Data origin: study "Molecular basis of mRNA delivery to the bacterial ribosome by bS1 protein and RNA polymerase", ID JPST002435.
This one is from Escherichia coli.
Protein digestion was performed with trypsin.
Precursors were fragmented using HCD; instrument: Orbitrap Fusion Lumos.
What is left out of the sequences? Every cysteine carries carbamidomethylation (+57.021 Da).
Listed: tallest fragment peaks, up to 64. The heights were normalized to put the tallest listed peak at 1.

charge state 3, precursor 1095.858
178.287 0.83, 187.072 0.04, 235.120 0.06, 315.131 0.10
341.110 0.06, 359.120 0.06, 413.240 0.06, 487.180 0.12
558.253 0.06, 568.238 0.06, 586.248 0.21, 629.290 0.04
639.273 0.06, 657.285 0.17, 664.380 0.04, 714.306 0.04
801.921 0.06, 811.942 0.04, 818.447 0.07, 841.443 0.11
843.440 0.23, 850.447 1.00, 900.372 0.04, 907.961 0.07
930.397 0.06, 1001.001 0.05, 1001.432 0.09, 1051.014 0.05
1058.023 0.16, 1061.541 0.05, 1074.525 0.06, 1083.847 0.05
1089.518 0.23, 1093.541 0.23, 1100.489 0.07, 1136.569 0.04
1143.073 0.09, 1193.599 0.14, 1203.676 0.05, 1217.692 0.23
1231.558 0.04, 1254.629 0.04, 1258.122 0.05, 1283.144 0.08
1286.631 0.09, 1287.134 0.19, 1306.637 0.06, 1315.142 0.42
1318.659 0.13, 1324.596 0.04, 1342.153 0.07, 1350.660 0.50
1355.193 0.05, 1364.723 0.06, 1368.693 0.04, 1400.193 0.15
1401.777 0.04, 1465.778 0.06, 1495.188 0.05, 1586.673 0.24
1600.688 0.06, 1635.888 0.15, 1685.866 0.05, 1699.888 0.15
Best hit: GDGEQVAGGETVANWDPHTM[+15.9949]PVITE[+14.0157]VSGFVR - 0.80; else something unlisted - 0.20
Neutral mass: 3284.552 Da
Peak annotations: y15++ = 850.45, y25++ = 1350.66, y24++ = 1315.14, b16 = 1586.67, y19++ = 1093.54, y11 = 1217.69, b6 = 586.25, y23++ isotope = 1287.13, b7 = 657.29, y18++ = 1058.02, y26++ = 1400.19, y15-CH4SO = 1635.89, y15 = 1699.89, y21++ = 1193.60, y25-CH4SO++ = 1318.66, b5 = 487.18, y15-H2O++ = 841.44, int(GEQ) = 315.13, y23++ = 1286.63, y20++ = 1143.07, y24-CH4SO++ = 1283.14, b12 = 1100.49, y25-NH3++ = 1342.15, y16++ = 907.96, y15-CH4SO++ = 818.45, y24-NH3++ = 1306.64, b4 = 359.12, y14++ = 801.92, y12 = 1364.72, b6-H2O = 568.24, a6 = 558.25, int(PH) = 235.12, b7-H2O = 639.27, precursor-CH4SO+++ = 1074.53, b4-H2O = 341.11, y13 = 1465.78, y22++ = 1258.12, y17++ = 1001.00, y19-CH4SO++ = 1061.54, y13-CH4SO = 1401.78, int(GE) = 187.07, b8 = 714.31, y6 = 664.38, a7 = 629.29, b24-NH3++ = 1231.56, b10 = 900.37, y23-CH4SO++ = 1254.63